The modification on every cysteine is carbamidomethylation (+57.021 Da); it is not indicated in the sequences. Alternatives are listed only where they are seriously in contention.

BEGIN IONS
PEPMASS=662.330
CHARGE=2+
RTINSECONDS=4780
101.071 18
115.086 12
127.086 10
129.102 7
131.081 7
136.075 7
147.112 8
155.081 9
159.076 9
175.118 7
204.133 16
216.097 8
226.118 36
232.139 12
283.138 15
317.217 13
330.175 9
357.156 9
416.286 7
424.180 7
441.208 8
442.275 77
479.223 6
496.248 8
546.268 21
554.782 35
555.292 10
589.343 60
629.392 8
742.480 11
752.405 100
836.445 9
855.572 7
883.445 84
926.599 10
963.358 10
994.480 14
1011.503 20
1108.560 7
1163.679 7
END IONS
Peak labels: y1 +R at 175.118 | y2 +G at 232.139 | y4 +PL at 442.275 | y5 +F at 589.343 | y6 +Y at 752.405 | y7 +M at 883.445 | y8 +Q at 1011.503 | y9 +P at 1108.560 | y9^2 at 554.782 | b2 +TG at 159.076 | b3 +G at 216.097 | b5 +PQ at 441.208 | y8-17 at 994.480 | y9-17^2 at 546.268 | b5-17 at 424.180 | a2 at 131.081 | int(GP-28) at 127.086 | int(GP) at 155.081 | int(PQ) at 226.118 | int(GPQ) at 283.138 | int(PQM) at 357.156 | imm(Q) at 101.071 | imm(Y) at 136.075
Leading candidate: TGGPQMYFPLGR (99%)
Chemical formula: C60H90N16O16S
Intensity explained: 79%
Bond coverage: 9 of 11
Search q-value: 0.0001
Measured neutral mass: 1322.645 Da
Order taken from the database: T1-G2, P9-L10

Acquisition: Species sampled: Marchantia polymorpha. Experimental condition: run type: fraction series; material: thallus with rhizoids; pooled conditions: Tak-1, Tak-2, Mpfer-1, Mpmri-1; extract: strong cation exchange fractionation; fraction: SCX fraction 6. Peptides were generated by digestion with trypsin. Spectra were acquired by HCD fragmentation; the instrument was Q Exactive Plus.